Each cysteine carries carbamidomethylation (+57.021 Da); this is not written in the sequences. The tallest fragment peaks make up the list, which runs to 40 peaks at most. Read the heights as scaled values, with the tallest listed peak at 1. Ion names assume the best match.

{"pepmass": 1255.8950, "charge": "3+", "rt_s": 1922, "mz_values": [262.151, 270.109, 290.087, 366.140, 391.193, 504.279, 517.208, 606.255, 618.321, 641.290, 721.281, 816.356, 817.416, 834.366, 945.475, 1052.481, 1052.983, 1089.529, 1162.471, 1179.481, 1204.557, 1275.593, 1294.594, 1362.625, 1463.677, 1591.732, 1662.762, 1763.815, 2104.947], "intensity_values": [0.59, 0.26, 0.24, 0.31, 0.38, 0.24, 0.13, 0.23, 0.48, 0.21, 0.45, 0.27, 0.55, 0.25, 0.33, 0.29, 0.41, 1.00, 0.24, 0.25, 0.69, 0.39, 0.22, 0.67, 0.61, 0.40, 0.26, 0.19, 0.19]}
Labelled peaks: 262.15 -> y2, 270.11 -> internal DPG, 391.19 -> y3, 504.28 -> y4, 517.21 -> b5-18, 606.26 -> b6, 618.32 -> y5, 721.28 -> b7, 816.36 -> b8-18, 817.42 -> y7, 834.37 -> b8, 945.48 -> y8, 1052.48 -> y21(2+), 1052.98 -> y21(2+) M+1, 1089.53 -> y10, 1179.48 -> b11, 1204.56 -> y11, 1275.59 -> y12, 1362.63 -> y13, 1463.68 -> y14, 1591.73 -> y15, 1662.76 -> y16, 1763.82 -> y17
Candidate peptides:
1. M(+15.99)ATSQADIETDPGISEPDGATAQTSADGSQAQNLESR [99%]
Mods: oxidation on M1 | Theoretical neutral mass: 3764.6555 Da | Matched intensity: 87% | Backbone bonds with an ion: 19 of 36 | Taxon: Homo sapiens

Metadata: The sample analysed here came from Homo sapiens. Sample conditions: strain: U2OS; material: cells; genotype: stable HA-RelA expression; treatment: etoposide; dose: 50 µM; time: 120 min; medium: DMEM with 10% FBS; extract: anti-HA RelA immunoprecipitation, TiO2 phosphopeptide enrichment. Enzyme: trypsin. Fragmentation: HCD; instrument: Q Exactive HF.